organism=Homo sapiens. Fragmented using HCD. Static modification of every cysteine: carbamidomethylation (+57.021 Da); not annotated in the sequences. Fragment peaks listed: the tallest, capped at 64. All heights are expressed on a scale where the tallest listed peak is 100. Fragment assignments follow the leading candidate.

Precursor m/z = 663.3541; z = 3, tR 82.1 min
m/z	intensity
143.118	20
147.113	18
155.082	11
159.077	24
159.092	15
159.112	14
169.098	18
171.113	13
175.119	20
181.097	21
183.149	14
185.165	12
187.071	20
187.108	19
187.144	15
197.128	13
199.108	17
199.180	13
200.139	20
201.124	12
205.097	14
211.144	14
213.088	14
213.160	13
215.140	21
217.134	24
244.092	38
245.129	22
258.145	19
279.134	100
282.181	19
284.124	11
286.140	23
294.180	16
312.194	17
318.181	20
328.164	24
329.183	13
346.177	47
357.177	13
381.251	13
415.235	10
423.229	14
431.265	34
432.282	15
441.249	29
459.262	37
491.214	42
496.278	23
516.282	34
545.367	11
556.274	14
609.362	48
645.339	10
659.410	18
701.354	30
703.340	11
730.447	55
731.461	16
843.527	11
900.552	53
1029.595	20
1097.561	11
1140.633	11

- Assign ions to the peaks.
  147.113 -> y1 | 159.077 -> a2 | 187.071 -> b2 | 244.092 -> b3 | 329.183 -> a4 | 357.177 -> b4 | 432.282 -> y4 | 545.367 -> y5 | 556.274 -> b6 | 659.410 -> y6 | 703.340 -> b7 | 730.447 -> y7 | 843.527 -> y8 | 900.552 -> y9 | 1029.595 -> y10 | 1140.633 -> y11-NH3

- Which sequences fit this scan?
  DAGLQAFQQEGIANITALK [very strong]

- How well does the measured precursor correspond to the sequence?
  Calculation gives m/z 663.3531, hence an error of +1.5 ppm.